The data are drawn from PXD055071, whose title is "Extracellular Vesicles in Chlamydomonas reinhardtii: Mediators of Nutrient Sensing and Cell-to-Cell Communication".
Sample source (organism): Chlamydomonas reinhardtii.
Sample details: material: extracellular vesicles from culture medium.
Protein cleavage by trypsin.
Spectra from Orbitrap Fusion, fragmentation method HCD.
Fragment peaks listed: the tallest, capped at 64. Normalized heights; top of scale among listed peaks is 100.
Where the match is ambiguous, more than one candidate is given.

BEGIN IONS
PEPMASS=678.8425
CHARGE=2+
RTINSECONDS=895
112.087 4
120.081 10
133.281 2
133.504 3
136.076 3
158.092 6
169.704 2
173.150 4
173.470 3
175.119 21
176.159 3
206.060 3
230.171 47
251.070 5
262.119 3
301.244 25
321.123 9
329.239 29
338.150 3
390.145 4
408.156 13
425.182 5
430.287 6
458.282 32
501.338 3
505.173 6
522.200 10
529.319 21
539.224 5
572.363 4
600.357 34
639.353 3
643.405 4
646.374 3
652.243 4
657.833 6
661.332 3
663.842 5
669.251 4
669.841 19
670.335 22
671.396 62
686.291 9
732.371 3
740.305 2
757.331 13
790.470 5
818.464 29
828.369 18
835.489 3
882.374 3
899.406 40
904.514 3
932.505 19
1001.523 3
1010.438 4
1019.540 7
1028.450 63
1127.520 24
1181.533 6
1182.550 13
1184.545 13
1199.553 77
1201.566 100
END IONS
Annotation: y9 = 1028.450, b5 = 671.396, tag ion = 230.171, y8 = 899.406, b4 = 600.357, b2 = 458.282, b1 = 329.239, b6 = 818.464, a1 = 301.244, prec-NH3²⁺ = 670.335, y1 = 175.119, b3 = 529.319, prec-H2O²⁺ = 669.841, b7 = 932.505, y7 = 828.369, y6 = 757.331, y3-NH3 = 408.156, imm(F) = 120.081, y4-NH3 = 522.200, y2-NH3 = 321.123, y5 = 686.291, b8 = 1019.540, a2 = 430.287, y1-NH3 = 158.092, int. SM[+31.9898] = 251.070, y4 = 539.224, y3 = 425.182, a6 = 790.470, y9-H2O = 1010.438, imm(R-NH3) = 112.087, a4 = 572.363, y2 = 338.150, a7 = 904.514, int. FN = 262.119, b8-H2O = 1001.523, y8-NH3 = 882.374, y6-NH3 = 740.305
Sequences that fit:
1. [+229.1629]-VEAAAFNSM[+31.9898]R: 90%
Modified residues: a TMT 6/10/11-plex tag on the N-terminus and dioxidation on M9 | Formula: C54[13C]4H94N15[15N]O19S | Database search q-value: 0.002 | Residues whose order the peaks leave open: none